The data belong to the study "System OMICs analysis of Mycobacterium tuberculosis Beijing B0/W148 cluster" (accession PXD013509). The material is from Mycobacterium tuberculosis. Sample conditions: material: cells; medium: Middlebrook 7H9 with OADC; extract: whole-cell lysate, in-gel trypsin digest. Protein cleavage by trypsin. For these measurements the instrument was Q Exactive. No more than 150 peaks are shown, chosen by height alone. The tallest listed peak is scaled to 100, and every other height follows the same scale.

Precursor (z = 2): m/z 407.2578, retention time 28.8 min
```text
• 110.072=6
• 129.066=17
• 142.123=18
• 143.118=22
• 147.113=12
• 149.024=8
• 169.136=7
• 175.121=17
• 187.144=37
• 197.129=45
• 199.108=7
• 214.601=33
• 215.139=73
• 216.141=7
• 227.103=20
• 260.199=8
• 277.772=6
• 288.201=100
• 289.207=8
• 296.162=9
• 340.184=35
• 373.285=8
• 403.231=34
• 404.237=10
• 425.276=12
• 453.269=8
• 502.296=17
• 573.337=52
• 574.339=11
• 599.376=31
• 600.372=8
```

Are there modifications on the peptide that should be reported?
Nope.

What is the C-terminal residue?
Lysine, symbol K.

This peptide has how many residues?
7 residues in total.

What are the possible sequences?
ITPELIK [good, 95%]

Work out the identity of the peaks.
- y1, 147.113
- a2, 187.144
- b2-H2O, 197.129
- b2, 215.139
- b2 isotope, 216.141
- y2, 260.199
- y3, 373.285
- internal-PELI, 453.269
- y5, 599.376